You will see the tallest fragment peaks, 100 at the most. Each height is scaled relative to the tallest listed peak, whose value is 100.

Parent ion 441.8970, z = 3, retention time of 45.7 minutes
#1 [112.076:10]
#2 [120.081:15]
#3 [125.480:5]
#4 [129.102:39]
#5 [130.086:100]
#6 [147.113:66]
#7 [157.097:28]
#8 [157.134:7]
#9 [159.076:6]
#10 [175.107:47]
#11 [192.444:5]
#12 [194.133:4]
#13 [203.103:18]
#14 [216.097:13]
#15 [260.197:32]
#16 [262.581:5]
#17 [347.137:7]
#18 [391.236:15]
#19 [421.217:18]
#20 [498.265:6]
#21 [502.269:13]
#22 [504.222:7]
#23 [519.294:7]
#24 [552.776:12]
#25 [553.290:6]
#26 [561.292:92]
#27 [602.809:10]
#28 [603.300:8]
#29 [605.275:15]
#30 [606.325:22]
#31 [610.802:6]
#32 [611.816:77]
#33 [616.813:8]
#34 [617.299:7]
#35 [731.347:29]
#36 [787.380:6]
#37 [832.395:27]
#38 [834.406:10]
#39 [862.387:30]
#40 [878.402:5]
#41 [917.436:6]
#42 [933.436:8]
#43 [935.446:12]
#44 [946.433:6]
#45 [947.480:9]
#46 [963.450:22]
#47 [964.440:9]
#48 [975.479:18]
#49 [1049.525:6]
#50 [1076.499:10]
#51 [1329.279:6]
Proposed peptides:
1. TTMRDLSQMLK [confident]
PTMs: none
Elemental formula: C54H98N16O18S2
Explained intensity: 64%
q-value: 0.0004
Protein: Syntaxin-binding protein 1 (STXBP1, P61764)
Residues: 322-332
Precursor neutral mass: 1322.669 Da
Order taken from the database: M3-D5
Interpreted peaks: 129.102 is y1-H2O, 130.086 is y1-NH3, 147.113 is y1, 175.107 is a2, 203.103 is b2, 216.097 is int(SQ), 260.197 is y2, 347.137 is int(SQM), 391.236 is y3, 502.269 is y4-NH3, 504.222 is int(TMRD), 519.294 is y4, 552.776 is y9-NH3++, 561.292 is y9++, 602.809 is y10-H2O++, 603.300 is y10-NH3++, 605.275 is b5, 606.325 is y5, 611.816 is y10++, 787.380 is b7-H2O, 933.436 is b8

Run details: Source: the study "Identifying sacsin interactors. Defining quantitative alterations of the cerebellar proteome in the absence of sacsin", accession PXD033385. Species in the dataset: Homo sapiens and Mus musculus. Sample conditions: strain: C57BL/6; material: cerebellum; genotype: Sacs knockout; extract: whole tissue lysate (8 M urea); method: Orbitrap Exploris 480. Protein digestion was performed with trypsin. Spectra were acquired by HCD fragmentation.